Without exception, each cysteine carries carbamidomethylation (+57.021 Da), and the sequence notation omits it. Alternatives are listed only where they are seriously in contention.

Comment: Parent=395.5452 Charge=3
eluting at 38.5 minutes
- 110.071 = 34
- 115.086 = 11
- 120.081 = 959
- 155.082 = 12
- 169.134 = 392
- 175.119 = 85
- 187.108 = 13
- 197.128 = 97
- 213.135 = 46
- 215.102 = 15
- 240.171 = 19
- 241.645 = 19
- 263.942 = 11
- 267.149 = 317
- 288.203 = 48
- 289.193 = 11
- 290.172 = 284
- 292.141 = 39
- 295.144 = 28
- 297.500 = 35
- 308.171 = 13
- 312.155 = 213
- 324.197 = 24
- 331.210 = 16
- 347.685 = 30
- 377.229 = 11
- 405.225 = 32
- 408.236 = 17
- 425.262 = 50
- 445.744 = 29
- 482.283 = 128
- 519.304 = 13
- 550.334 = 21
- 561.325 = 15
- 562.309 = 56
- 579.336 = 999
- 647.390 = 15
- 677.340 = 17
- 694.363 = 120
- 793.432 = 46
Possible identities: {"FFPVDPGHLR": "99%"}
Theoretical neutral mass: 1183.6138 Da; Error: -0.0 ppm; Intensity explained: 96%; Backbone bonds with an ion: 8 of 9; Order not fixed by the main ion series: none
Ion assignments: y5 = 579.336, imm F = 120.081, internal-PV-28 = 169.134, a2 = 267.149, y5^2+ = 290.172, internal-PVD = 312.155, y4 = 482.283, y6 = 694.363, internal-PV = 197.128, y1 = 175.119, y5-17 = 562.309, y3 = 425.262, y2 = 288.203, y7 = 793.432, y3^2+ = 213.135, internal-PGH = 292.141, y8^3+ = 297.500, imm H = 110.071, internal-PGHL = 405.225, y6^2+ = 347.685, y8^2+ = 445.744, b2 = 295.144, y4^2+ = 241.645, y6-17 = 677.340, y3-17 = 408.236, internal-VD = 215.102, internal-VD-28 = 187.108, internal-GHL = 308.171, internal-PG = 155.082

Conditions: Sample conditions: run type: standard. Fragmentation was carried out by HCD. Material: synthetic peptides.